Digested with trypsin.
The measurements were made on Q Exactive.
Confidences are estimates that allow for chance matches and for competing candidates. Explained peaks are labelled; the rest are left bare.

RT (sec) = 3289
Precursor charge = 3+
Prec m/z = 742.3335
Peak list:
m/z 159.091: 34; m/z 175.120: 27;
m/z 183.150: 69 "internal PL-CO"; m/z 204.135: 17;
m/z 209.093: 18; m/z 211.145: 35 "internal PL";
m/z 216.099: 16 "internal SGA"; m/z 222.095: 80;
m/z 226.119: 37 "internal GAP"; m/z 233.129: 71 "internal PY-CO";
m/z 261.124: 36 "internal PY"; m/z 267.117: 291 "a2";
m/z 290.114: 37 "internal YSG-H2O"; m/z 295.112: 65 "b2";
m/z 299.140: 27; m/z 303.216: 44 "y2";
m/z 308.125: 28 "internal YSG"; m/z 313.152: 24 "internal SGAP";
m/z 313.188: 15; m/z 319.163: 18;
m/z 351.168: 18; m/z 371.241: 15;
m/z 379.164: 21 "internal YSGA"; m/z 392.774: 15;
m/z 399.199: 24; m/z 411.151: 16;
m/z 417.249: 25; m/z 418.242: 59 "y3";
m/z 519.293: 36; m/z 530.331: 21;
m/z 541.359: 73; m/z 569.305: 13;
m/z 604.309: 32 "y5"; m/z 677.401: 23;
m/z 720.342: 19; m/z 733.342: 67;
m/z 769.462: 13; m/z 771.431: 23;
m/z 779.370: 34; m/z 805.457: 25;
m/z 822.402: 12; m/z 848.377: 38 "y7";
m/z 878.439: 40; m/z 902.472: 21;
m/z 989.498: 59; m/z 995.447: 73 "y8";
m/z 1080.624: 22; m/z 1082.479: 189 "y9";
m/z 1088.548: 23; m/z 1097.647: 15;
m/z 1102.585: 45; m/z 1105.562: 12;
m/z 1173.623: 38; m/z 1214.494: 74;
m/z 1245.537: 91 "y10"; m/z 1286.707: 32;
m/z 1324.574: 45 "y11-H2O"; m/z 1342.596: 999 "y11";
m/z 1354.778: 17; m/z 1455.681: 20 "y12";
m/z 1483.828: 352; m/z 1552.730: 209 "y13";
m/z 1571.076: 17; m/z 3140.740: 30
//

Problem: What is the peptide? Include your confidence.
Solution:
1. MYYSGAPLPYSFDEADDRK - 99%

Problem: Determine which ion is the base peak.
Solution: m/z 1342.596 is assigned as y11, that is, the last 11 residues (PYSFDEADDRK), charge 1+.

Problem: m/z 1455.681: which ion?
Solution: The signal at m/z 1455.681 is annotated y12: the last 12 residues (LPYSFDEADDRK), charge 1+.

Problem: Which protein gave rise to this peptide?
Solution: Nuclease SbcCD subunit D (sbcD, A0AAE6M5Y0, Treponema phagedenis), residues 228 to 246.

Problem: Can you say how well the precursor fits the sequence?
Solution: Since the calculated m/z is 742.3334, the error works out to +0.2 ppm.